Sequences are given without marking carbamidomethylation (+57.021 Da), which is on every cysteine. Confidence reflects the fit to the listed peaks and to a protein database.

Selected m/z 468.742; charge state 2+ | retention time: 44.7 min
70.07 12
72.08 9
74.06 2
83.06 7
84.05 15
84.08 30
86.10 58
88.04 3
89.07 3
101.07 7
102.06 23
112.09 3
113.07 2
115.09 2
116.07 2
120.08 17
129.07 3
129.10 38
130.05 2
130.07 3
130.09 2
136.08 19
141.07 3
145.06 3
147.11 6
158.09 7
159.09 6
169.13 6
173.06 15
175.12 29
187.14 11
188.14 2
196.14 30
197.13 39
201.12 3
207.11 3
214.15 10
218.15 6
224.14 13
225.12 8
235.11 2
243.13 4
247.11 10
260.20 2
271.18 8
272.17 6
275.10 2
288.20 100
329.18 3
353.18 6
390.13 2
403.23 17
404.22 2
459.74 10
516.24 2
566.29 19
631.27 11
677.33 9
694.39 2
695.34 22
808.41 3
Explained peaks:
175.12 → y1 +R
288.20 → y2 +L
403.23 → y3 +D
566.29 → y4 +Y
695.34 → y5 +E
808.41 → y6 +L
158.09 → y1-NH3
271.18 → y2-NH3
677.33 → y5-H2O
224.14 → b2-H2O
225.12 → b2-NH3
353.18 → b3-H2O
516.24 → b4-H2O
631.27 → b5-H2O
101.07 → a1
214.15 → a2
459.74 → prec-H2O²⁺
243.13 → int(LE)
84.05 → E-H2O immonium
86.10 → L/I immonium
88.04 → D immonium
102.06 → E immonium
112.09 → R-NH3 immonium
136.08 → Y immonium
Call: QLEYDLR
Est. probability: 99%
Modified residues: none
Elemental formula: C41H65N11O14
Bond coverage: 6 of 6
Measured neutral mass: 935.469 Da

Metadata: Sample source (organism): Dreissena polymorpha. Enzymatic digestion was performed using trypsin. The peptides were measured on Q Exactive HF.